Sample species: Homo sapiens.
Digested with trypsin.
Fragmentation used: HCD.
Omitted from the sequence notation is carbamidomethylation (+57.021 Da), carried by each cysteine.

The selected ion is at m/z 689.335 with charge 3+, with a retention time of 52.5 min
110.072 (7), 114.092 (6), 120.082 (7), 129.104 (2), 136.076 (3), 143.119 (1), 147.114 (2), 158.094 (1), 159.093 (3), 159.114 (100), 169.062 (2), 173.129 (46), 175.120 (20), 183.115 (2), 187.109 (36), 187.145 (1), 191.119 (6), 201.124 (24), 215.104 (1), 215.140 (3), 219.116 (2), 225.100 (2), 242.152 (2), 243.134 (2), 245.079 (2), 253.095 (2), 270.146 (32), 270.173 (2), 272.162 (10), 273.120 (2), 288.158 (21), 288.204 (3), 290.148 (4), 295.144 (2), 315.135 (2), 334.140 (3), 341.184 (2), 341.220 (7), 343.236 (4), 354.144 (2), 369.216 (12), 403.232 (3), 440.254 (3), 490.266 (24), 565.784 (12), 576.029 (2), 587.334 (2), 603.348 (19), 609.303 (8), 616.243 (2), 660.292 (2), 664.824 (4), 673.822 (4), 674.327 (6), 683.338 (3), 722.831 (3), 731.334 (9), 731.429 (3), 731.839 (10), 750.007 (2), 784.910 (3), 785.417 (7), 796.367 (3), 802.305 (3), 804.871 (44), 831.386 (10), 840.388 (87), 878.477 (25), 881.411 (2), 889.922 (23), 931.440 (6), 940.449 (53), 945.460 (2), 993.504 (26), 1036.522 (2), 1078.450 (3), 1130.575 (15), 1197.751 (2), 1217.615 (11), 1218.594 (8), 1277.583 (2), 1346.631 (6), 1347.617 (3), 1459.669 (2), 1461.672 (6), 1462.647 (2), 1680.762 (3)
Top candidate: SVTVAFDESHDFQLSLDR (confidence 99%)
Mods: none; Elemental formula: C90H136N24O32; Calculated mass: 2064.9752 Da; Matched intensity: 87%; Protein: DNA-binding protein SMUBP-2 (IGHMBP2, P38935); Residues: 113-130; Protein's organism: Homo sapiens; Measured neutral mass: 2064.983 Da
Annotated peaks:
immonium H: 110.072
immonium F: 120.082
y1-NH3: 158.094
a2: 159.114
internal VT-CO: 173.129
y1: 175.120
internal VT-H2O: 183.115
b2: 187.109
internal AF-CO: 191.119
internal VT: 201.124
internal AF: 219.116
internal SH: 225.100
internal QL: 242.152
internal DE: 245.079
internal HD: 253.095
b3-H2O: 270.146
internal TVA: 272.162
y2-NH3: 273.120
b3: 288.158
y2: 290.148
internal AFD: 334.140
internal ESH: 354.144
b4-H2O: 369.216
y3: 403.232
b5-H2O: 440.254
y4: 490.266
y9++: 565.784
y5: 603.348
y10++: 609.303
y11-H2O++: 664.824
y11++: 673.822
y11++ 13C: 674.327
parent-H2O+++: 683.338
y12-NH3++: 722.831
y12++: 731.334
y12++ 13C: 731.839
y13-NH3++: 796.367
y13++: 804.871
b8-H2O: 831.386
y14++: 840.388
y7: 878.477
y15-NH3++: 881.411
y15++: 889.922
y16-H2O++: 931.440
y16++: 940.449
y8: 993.504
y9: 1130.575
y11: 1346.631
y12: 1461.672